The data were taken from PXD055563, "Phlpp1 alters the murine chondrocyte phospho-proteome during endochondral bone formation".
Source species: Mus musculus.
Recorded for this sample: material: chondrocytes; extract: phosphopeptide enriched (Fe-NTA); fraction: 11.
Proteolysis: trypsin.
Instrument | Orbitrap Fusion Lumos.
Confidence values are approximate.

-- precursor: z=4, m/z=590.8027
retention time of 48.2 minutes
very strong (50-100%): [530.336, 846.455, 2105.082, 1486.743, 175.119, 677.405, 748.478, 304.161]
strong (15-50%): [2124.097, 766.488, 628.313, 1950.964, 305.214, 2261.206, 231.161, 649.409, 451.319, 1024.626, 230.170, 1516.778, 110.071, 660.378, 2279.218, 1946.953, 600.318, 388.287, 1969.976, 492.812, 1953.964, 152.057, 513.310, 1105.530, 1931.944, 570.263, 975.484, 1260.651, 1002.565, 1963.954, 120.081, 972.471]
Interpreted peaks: {"175.119": "y1 +R", "304.161": "y2 +E", "570.263": "y4 +HE", "1002.565": "y5 +K[+304.2071]", "1260.651": "y7 +EE", "1486.743": "y9 +PE", "231.161": "b1^2 +[+304.2071]-R", "628.313": "b2 +S[+79.9663]", "530.336": "b2-H3PO4", "677.405": "b3-H3PO4", "600.318": "a2", "110.071": "imm(H)", "120.081": "imm(F)", "305.214": "intact tag"}
Peptide: [+304.2071]-RS[+79.9663]FVPEEEK[+304.2071]HEER (prob. 99%)
Formula: C87[13C]14H161N24[15N]4O34P
Intensity explained: 42%
Cleavages seen: 8 of 12
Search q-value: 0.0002
Source protein: PHD finger protein 14 (Phf14, Q9D4H9)
Protein positions: 827-839
Organism: Mus musculus
Residues whose order the peaks leave open: F3-V4, P5-E6, H10-E11